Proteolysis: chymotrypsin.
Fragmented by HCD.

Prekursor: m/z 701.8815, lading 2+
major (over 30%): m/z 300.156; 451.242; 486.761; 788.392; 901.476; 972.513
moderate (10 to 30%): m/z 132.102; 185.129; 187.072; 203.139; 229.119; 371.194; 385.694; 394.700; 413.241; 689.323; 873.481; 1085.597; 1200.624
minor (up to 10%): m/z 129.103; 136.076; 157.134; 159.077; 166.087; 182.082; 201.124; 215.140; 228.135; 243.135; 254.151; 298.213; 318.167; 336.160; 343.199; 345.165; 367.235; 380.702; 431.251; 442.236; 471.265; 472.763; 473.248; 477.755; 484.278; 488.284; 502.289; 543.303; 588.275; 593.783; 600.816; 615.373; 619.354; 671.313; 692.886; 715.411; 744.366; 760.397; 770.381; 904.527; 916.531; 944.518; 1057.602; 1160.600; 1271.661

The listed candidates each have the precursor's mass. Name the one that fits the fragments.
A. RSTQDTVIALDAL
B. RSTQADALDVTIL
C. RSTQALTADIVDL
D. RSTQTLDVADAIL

Option A.

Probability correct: 0.99
Peaks accounted for:
b(7) 788.39
b(8) 901.48
b(9) 972.51
b(8)++ 451.24
y(3)-H2O 300.16
b(9)++ 486.76
b(11) 1200.62
b(10) 1085.60
b(7)++ 394.70
y(2) 203.14
y(2)-H2O 185.13
y(4)-H2O 413.24
b(7)-H2O++ 385.69
internal DA 187.07
b(6) 689.32
a(8) 873.48
internal ALDA 371.19
internal LD 229.12
y(1) 132.10
b(5) 588.28
a(7) 760.40
y(3) 318.17
a(10) 1057.60
internal DA-CO 159.08
a(9) 944.52
b(12) 1271.66
b(10)++ 543.30
y(5)-H2O 484.28
b(9)-H2O++ 477.76
b(6)-H2O 671.31
y(5) 502.29
y(4) 431.25
b(6)++ 345.17
b(7)-H2O 770.38
b(6)-H2O++ 336.16
internal TV 201.12
y(6) 615.37
b(4) 473.25
b(8)-H2O++ 442.24
internal IAL 298.21
b(11)++ 600.82